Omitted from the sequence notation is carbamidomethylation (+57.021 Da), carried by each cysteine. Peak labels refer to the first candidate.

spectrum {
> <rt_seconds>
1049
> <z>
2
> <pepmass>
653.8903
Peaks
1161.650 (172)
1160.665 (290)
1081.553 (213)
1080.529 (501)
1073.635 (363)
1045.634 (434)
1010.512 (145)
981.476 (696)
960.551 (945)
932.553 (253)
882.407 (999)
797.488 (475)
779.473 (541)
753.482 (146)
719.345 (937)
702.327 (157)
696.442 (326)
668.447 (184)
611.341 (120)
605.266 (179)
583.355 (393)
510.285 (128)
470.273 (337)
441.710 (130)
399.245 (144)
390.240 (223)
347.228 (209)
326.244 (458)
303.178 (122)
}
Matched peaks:
ion	m/z
y3 +ISK	347.23
y4 +Y	510.29
y5 +T	611.34
b4	470.27
b5 +L	583.36
b6 +I	696.44
b7 +T	797.49
b7 2+	399.25
b8 +Y	960.55
b9 +I	1073.64
b10 +S	1160.67
b7-H2O	779.47
b7-H2O 2+	390.24
a6	668.45
a8	932.55
a9	1045.63
Possible peptides:
#1 RVVDLITYISK, probability 99%
Molecular formula: C60H103N15O17; Calculated mass: 1305.7656 Da; Explained intensity: 52%; Bonds covered: 7 of 10; Order not fixed by the main ion series: R1-D4

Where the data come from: Recorded for this sample: organism: Aspergillus nidulans. Cleaved with trypsin. Mass spectrometer Q Exactive, fragmentation HCD.